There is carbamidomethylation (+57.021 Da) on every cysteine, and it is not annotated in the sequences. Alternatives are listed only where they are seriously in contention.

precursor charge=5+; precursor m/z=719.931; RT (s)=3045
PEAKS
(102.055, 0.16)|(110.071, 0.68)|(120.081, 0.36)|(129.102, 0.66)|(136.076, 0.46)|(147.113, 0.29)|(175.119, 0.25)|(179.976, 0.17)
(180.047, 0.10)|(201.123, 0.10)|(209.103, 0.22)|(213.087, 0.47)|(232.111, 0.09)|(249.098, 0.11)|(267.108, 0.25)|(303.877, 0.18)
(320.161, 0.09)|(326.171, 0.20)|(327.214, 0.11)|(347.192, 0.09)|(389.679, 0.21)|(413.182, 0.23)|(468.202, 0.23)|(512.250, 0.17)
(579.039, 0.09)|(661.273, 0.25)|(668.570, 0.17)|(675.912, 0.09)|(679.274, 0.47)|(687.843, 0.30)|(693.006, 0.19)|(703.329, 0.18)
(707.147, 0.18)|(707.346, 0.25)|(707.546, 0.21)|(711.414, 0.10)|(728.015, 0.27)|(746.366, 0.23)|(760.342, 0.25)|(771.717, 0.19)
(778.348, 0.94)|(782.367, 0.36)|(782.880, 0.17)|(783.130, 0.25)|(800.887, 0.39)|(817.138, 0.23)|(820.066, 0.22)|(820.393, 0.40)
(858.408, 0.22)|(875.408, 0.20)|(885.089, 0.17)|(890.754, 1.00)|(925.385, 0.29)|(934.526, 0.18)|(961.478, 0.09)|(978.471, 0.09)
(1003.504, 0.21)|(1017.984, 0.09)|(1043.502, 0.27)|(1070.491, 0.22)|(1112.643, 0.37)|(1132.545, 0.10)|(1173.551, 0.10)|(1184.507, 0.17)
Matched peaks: 147.113 -> y1, 347.192 -> y3, 746.366 -> y7, 875.408 -> y8, 1003.504 -> y9, 1132.545 -> y10, 687.843 -> y12++, 800.887 -> y14++, 858.408 -> y15++, 1173.551 -> y19++, 820.393 -> y20+++, 267.108 -> b2, 778.348 -> b6, 389.679 -> b6++, 925.385 -> b7, 129.102 -> y1-H2O, 249.098 -> b2-H2O, 661.273 -> b5-H2O, 760.342 -> b6-H2O, 102.055 -> a1, 213.087 -> int. PD, 326.171 -> int. PDL, 413.182 -> int. PWE, 512.250 -> int. PWEV, 110.071 -> imm H, 120.081 -> imm F, 136.076 -> imm Y
ID: EHPWEVM[Oxidation]PDLYFYR[Deamidated]DPEEIEKEEQAAAEK
Certainty: leaning
Measured neutral mass: 3594.619 Da

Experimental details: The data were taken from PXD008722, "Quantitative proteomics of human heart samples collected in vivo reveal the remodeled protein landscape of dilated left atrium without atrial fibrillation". Sampled organism(s): Homo sapiens. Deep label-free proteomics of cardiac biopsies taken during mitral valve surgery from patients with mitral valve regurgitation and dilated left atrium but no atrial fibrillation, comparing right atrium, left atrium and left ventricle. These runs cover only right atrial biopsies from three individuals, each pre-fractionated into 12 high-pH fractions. Sample details: material: right atrium biopsy; clinical group: mitral valve regurgitation; fraction: 6. Proteins were subjected to digestion with trypsin. Instrument = Q Exactive; fragmentation = HCD.